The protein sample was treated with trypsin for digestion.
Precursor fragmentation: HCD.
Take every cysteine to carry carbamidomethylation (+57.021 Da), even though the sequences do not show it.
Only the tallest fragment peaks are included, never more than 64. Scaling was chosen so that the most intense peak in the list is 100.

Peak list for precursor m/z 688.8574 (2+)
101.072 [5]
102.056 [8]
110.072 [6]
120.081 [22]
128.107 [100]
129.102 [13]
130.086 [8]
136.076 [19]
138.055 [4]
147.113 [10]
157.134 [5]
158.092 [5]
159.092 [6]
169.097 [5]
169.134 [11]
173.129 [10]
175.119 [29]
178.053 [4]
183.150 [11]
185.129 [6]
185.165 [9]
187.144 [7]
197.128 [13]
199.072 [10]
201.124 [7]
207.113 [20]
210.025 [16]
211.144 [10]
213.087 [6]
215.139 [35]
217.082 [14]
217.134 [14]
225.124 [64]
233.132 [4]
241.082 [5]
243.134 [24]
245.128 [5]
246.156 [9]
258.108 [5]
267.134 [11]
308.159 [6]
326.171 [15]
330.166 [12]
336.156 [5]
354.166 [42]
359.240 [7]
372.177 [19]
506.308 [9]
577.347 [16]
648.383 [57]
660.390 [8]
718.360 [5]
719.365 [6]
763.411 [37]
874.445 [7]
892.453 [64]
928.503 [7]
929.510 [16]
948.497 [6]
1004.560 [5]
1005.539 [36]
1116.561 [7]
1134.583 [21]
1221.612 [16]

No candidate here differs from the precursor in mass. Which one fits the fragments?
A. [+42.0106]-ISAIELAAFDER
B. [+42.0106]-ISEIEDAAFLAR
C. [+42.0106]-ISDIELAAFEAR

B: [+42.0106]-ISEIEDAAFLAR. Matched b and y ions: 4 for A, 13 for B and 5 for C.

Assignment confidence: secure
Annotated peaks: y1 at 175.12, y2 at 246.16, y3 at 359.24, y4 at 506.31, y5 at 577.35, y6 at 648.38, y7 at 763.41, y8 at 892.45, y9 at 1005.54, y10 at 1134.58, y11 at 1221.61, b2 at 243.13, b3 at 372.18, y1-NH3 at 158.09, y8-H2O at 874.45, y10-H2O at 1116.56, b2-H2O at 225.12, b3-H2O at 354.17, a1 at 128.11, a2 at 215.14, int(LA-CO) at 157.13, int(LA) at 185.13, int(SE-H2O) at 199.07, int(SE) at 217.08, int(DAA) at 258.11, int(SEI) at 330.17, imm(E) at 102.06, imm(F) at 120.08